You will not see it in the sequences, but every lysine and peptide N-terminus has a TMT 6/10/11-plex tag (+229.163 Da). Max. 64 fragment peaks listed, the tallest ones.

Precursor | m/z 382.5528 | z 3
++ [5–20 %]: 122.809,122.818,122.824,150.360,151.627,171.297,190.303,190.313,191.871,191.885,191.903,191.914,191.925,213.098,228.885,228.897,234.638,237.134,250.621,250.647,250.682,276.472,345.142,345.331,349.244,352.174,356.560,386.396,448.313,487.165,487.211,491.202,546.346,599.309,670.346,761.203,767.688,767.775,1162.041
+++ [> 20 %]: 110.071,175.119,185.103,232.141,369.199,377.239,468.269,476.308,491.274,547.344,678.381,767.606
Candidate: FVAMVHGR 0.99
Modifications: only the fixed ones
Molecular formula: C49[13C]4H85N14[15N]O11S
Precursor error: -1.1 ppm
Matched intensity: 57%
Backbone bonds with an ion: 7 of 7
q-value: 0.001
From protein: 4-hydroxy-tetrahydrodipicolinate synthase (dapA, A0AAP8IZZ6)
Neutral mass: 1144.637 Da
Assignments:
175.119 y1
232.141 y2
369.199 y3
185.103 y3²⁺
468.269 y4
234.638 y4²⁺
599.309 y5
670.346 y6
377.239 b1
476.308 b2
547.344 b3
678.381 b4
352.174 y3-NH3
349.244 a1
448.313 a2
237.134 int(VH)
110.071 H immonium

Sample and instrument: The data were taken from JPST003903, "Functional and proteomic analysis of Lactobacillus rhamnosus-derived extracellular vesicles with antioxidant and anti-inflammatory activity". Organism: Lacticaseibacillus rhamnosus. The sample: strain: BS-Pro-8 (KCTC 15876BP); material: bacterial vesicles (extracellular vesicles and cell-derived vesicles, pooled); method: TMT 6-plex, nano-LC C18, Orbitrap Exploris 480; tmt channels: extracellular vesicles and cell-derived vesicles. Protease for the digest: trypsin. Fragmentation used: HCD.